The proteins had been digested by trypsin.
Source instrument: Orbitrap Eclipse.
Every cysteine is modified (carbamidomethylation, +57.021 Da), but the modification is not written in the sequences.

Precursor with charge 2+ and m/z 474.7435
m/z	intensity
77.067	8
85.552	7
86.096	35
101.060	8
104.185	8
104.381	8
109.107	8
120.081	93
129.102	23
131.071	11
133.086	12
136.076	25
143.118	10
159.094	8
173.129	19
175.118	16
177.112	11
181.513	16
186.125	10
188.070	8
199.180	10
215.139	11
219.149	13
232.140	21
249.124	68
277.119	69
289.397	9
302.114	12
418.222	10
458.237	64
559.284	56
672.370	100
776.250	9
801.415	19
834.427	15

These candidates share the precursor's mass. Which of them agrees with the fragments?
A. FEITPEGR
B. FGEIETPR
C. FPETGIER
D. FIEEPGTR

Choice A (FEITPEGR).

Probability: 0.99
Matched peaks:
L/I immonium 86.096
F immonium 120.081
y1 175.118
internal-IT 215.139
y2 232.140
a2 249.124
b2 277.119
y4 458.237
y5 559.284
y6 672.370
y7 801.415